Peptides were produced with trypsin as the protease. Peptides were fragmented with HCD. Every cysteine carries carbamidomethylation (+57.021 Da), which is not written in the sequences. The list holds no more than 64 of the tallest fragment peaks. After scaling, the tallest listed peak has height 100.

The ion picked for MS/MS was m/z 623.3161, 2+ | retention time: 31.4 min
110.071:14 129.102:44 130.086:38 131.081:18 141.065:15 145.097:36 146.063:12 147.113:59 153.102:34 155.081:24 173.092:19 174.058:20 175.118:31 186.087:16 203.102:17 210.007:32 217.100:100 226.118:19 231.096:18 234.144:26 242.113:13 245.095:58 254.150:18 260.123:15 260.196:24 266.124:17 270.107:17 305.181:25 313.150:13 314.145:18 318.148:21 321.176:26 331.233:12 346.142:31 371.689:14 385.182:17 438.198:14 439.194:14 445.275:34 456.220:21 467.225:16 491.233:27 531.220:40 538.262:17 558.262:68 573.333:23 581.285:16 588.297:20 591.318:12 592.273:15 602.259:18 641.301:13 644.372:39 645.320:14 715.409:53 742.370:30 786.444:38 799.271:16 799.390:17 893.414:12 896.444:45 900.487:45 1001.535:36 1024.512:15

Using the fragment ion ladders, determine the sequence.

Precursor neutral mass is 1244.618 Da (m/z 623.3161, charge state 2+).

For the y series, read from the C-terminus and start from water plus a proton (19.018):
y1 147.113: +128.095 = K
y2 260.196: +113.083 = L/I
y3 331.233: +71.037 = A
y4 445.275: +114.042 = N
y5 573.333: +128.058 = Q
y6 644.372: +71.039 = A
y7 715.409: +71.037 = A
y8 786.444: +71.035 = A
y9 900.487: +114.043 = N
y10 1001.535: +101.048 = T
The last y ion falls 244.09 short of MH+, which corresponds to a gap consistent with M(+15.99) + P

b ladder, starting at 1.007 for a proton, read from the N-terminus:
b1 174.058: +173.051 = M with the terminal +42.01
b2 245.095: +71.037 = A
b3 346.142: +101.047 = T
b5 531.220: +185.078 = a gap consistent with A + N, or G + Q
b6 602.259: +71.039 = A

It matches [Acetyl]-MATNAAAQNAIK, which is 1244.618 Da by calculation. The ladders do not distinguish L from I.

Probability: 99%
Marked peaks: 129.10 [y1-H2O] | 130.09 [y1-NH3] | 145.10 [internal AT-CO] | 146.06 [a1] | 147.11 [y1] | 155.08 [internal AT-H2O] | 173.09 [internal AT] | 174.06 [b1] | 186.09 [internal NA] | 217.10 [a2] | 245.10 [b2] | 260.20 [y2] | 314.15 [internal AQN] | 318.15 [a3] | 331.23 [y3] | 346.14 [b3] | 385.18 [internal AAQN] | 445.28 [y4] | 531.22 [b5] | 573.33 [y5] | 602.26 [b6] | 644.37 [y6] | 715.41 [y7] | 786.44 [y8] | 900.49 [y9] | 1001.54 [y10]